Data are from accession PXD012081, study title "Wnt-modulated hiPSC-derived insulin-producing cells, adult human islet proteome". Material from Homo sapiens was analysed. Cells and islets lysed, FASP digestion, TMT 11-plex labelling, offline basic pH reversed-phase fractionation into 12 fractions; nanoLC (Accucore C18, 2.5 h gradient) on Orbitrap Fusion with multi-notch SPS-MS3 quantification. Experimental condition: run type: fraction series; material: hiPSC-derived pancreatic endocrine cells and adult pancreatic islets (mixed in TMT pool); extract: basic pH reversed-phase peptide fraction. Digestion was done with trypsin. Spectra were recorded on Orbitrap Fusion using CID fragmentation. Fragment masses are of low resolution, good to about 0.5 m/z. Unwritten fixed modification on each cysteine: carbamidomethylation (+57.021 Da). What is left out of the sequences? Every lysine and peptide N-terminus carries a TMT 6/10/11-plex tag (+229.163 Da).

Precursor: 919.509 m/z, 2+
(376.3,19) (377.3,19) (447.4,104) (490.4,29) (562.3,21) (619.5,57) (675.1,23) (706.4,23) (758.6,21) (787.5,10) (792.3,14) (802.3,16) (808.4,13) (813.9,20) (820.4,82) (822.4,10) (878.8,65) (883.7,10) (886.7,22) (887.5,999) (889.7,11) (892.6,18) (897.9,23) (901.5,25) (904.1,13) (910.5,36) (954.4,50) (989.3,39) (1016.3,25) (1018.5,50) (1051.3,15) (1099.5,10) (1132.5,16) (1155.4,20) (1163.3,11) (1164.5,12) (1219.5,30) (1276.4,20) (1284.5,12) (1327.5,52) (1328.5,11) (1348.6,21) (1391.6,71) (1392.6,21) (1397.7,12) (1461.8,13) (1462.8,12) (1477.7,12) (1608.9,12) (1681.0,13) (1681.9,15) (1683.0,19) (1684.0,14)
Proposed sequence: FLESNPVM[Oxidation]IDAK
Estimated confidence: almost certain
Not ruled out: none in contention
Modified residues: oxidation on M8
Molecular formula: C77[13C]8H138N16[15N]2O24S
Theoretical neutral mass: 1837.0061 Da
Intensity explained: 25%
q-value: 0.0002
Protein match: DNA (cytosine-5)-methyltransferase 3A (DNMT3A, Q9Y6K1)
Species: Homo sapiens
Interpreted peaks: [(447.4, "y2"), (490.4, "b2"), (562.3, "y3"), (619.5, "b3"), (706.4, "b4"), (820.4, "b5"), (910.5, "prec-H2O^2"), (1016.3, "b7"), (1018.5, "y7"), (1219.5, "y9"), (1276.4, "b9"), (1348.6, "y10"), (1391.6, "b10"), (1392.6, "b10+i")]